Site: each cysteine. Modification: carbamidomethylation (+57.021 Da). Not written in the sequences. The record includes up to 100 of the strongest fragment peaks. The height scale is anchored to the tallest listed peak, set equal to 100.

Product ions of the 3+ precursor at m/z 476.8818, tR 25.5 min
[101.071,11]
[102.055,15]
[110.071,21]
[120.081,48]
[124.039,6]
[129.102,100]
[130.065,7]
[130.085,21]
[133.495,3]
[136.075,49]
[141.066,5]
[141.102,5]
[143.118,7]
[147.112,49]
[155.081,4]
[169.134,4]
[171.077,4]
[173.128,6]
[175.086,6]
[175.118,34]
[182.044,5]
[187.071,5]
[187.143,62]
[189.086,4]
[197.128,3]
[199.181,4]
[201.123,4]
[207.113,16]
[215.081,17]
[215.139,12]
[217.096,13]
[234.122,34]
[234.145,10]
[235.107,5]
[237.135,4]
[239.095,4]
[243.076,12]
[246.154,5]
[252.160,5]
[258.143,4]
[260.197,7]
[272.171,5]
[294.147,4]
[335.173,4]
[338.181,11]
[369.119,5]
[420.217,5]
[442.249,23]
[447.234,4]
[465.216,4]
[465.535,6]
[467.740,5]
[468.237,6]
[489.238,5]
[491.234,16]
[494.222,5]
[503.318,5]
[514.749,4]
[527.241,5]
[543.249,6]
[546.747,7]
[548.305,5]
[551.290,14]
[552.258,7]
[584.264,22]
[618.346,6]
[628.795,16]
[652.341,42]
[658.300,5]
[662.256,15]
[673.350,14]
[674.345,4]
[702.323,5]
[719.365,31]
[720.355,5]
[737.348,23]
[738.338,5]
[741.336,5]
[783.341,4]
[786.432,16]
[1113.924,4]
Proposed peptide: NFGEDM[Oxidation]TDDKLK (almost certain, 99%)
Mods: oxidation on M6
Bonds covered: 6 of 11
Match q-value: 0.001
From protein: Polyadenylate-binding protein (100113726, A0A7M7J6Q0)
Protein positions: 198-209
Neutral mass: 1427.624 Da
Residues the ladder does not order: N1-F2, G3-E4, D5-T7, D9-K10
Interpreted peaks: 102.055 is immonium E, 120.081 is immonium F, 129.102 is y(1)-H2O, 130.085 is y(1)-NH3, 147.112 is y(1), 234.122 is a(2), 252.160 is y(4)^2, 260.197 is y(2), 491.234 is y(8)^2, 503.318 is y(4), 546.747 is y(9)-H2O^2, 584.264 is y(10)^2, 618.346 is y(5)

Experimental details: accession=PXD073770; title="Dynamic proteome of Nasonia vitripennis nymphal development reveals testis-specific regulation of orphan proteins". Sample origin: Nasonia vitripennis. Proteolysis: trypsin. The instrument was Q Exactive HF.